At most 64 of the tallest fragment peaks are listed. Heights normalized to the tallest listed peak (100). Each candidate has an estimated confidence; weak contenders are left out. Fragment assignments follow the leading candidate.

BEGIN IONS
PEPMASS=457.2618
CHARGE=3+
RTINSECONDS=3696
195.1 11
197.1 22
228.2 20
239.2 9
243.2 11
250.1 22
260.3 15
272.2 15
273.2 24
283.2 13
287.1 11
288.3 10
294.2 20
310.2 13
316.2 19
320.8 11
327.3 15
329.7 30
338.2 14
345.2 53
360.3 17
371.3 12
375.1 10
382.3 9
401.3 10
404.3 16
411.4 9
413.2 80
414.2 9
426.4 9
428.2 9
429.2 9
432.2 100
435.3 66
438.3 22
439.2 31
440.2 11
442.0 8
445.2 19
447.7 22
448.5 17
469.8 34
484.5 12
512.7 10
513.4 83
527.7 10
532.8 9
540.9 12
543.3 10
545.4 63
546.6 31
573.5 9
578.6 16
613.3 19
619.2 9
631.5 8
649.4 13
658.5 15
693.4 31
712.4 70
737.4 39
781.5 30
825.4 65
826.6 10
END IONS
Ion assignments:
m/z 345.2: y3 +GLR
m/z 432.2: y4 +S
m/z 545.4: y5 +I
m/z 658.5: y6 +I
m/z 329.7: y6++
m/z 613.3: b6
m/z 712.4: b7 +V
m/z 825.4: b8 +I
m/z 413.2: b8++
m/z 469.8: b9++ +I
m/z 513.4: b10++ +S
m/z 826.6: b8 iso1
Rank 1: APTDEVVIISGLR
Estimated confidence: 99%
PTMs: none | Elemental formula: C60H104N16O20 | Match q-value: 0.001 | From protein: Flotillin (SAMN02745229_00320, A0A1M5QHN4) | Residues: 27-39 | Species: Butyrivibrio fibrisolvens | Residues the ladder does not order: A1-V6, G11-R13

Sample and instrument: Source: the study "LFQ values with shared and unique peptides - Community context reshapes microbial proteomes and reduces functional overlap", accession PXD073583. Digest: trypsin. Fragment ions were generated by CID. Low-resolution MS/MS; allow 0.5 m/z on fragment masses.